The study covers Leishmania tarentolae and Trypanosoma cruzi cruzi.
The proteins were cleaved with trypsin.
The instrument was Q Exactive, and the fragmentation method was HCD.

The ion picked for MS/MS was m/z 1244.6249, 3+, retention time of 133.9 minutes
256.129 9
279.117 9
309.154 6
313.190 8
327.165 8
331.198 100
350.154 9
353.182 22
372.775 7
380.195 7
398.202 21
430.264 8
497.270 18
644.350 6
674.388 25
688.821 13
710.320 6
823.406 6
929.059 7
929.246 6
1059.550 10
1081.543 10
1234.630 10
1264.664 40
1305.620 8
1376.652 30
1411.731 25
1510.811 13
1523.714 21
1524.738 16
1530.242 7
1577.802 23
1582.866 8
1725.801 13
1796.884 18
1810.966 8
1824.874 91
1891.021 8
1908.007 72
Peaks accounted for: 331.198 -> y3 | 430.264 -> y4 | 674.388 -> y6 | 1264.664 -> y11 | 1411.731 -> y12 | 1510.811 -> y13 | 1810.966 -> y17 | 1908.007 -> y18 | 353.182 -> b3 | 1305.620 -> b12 | 1376.652 -> b13 | 688.821 -> b13++ | 1523.714 -> b14 | 1725.801 -> b16 | 1824.874 -> b17 | 313.190 -> y3-H2O | 1796.884 -> a17 | 256.129 -> int PGT | 279.117 -> int FM | 327.165 -> int PGTA | 350.154 -> int AFM | 398.202 -> int PGTAA | 497.270 -> int PGTAAV
Proposed peptides:
1. (-17.03)-QLQSNPDPTRNAAFMAVPGTAAVFPEHVQPFVPSK (confidence 90%)
Modifications: cyclisation to pyroglutamate on the N-terminus | Calculated mass: 3730.8566 Da | Mass error: -1.0 ppm | Intensity explained: 81% | Backbone bonds with an ion: 13 of 34 | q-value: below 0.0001 | Order not fixed by the main ion series: Q1-Q3, S4-A12, M15-A16, G19-A22, P25-Q29, P30-F31, P33-K35